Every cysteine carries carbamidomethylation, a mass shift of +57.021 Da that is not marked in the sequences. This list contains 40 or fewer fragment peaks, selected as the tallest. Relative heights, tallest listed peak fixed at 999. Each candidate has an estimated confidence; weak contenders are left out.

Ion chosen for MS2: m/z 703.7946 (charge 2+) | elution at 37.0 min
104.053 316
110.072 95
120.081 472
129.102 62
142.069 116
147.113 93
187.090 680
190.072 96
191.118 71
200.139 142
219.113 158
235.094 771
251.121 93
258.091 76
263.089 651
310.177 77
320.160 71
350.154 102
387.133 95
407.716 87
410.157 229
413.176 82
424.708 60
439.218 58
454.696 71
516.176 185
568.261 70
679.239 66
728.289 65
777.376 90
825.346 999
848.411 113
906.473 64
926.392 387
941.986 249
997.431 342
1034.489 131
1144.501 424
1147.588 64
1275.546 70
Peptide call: MMFATPCEEYK [0.99]
Mods: only the fixed ones | Monoisotopic mass: 1405.5716 Da | Mass error: +2.1 ppm | Explained intensity: 74% | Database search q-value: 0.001 | From protein: Citrate synthase (GPY51_02795, A0A6L9JJ64) | Position in protein: 201-211 | Taxon: Photorhabdus laumondii | Observed mass: 1405.575 Da | Termini: one end was not made by the enzyme | Stretches of unproven order: none
Peak annotations:
104.053	imm(M)
120.081	imm(F)
129.102	y1-H2O
147.113	y1
191.118	int(FA-CO)
219.113	int(FA)
235.094	a2
258.091	int(PC)
263.089	b2
310.177	y2
320.160	int(FAT)
350.154	int(MFA)
387.133	int(PCE)
410.157	b3
413.176	y6++
439.218	y3
454.696	y7-H2O++
516.176	int(PCEE)
568.261	y4
679.239	int(PCEEY)
728.289	y5
825.346	y6
926.392	y7
997.431	y8
1144.501	y9
1275.546	y10

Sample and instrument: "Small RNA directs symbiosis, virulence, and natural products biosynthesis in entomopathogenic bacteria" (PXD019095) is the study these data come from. Organism of origin: Photorhabdus laumondii. Protein digestion was performed with trypsin. Run on Q Exactive.